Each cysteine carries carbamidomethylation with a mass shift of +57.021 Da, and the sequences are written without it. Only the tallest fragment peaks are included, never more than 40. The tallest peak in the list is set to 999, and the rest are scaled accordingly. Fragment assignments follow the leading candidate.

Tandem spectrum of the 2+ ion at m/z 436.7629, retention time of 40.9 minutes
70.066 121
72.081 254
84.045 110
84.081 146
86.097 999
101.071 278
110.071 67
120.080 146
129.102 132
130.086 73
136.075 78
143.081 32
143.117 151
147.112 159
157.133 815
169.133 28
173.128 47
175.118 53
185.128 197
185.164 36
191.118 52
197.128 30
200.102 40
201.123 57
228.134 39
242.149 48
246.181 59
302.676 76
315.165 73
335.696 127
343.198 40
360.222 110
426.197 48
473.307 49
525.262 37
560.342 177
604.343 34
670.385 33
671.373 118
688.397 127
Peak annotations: 72.08 = imm(V), 84.05 = imm(Q-NH3), 84.08 = imm(K-NH3), 86.10 = imm(L/I), 101.07 = imm(Q), 129.10 = y1-H2O, 130.09 = y1-NH3, 147.11 = y1, 157.13 = a2, 173.13 = internal SI-CO, 185.13 = b2, 201.12 = internal SI, 228.13 = internal IN, 242.15 = internal LQ, 246.18 = y2, 315.17 = internal SIN, 335.70 = y6-H2O²⁺, 343.20 = y3-NH3, 360.22 = y3, 473.31 = y4, 560.34 = y5, 670.39 = y6-H2O, 671.37 = y6-NH3, 688.40 = y6
Proposed peptide: ALQSINVK
ID confidence: 99%
Mass error: -1.7 ppm
Share of listed intensity explained: 81%
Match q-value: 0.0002
Source protein: mRNA-capping enzyme subunit beta (CET1, O13297)
Taxon: Saccharomyces cerevisiae
Precursor neutral mass: 871.511 Da

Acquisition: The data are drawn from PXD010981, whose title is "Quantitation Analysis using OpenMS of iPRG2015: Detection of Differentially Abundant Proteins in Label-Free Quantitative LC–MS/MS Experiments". Organism(s): Saccharomyces cerevisiae. Recorded for this sample: strain: S288c (ATCC 204508); material: tryptic digest of whole cells with spiked-in protein digests; spike-in mixture: sample 1. Digestion: trypsin. Spectra from Q Exactive, fragmentation method HCD.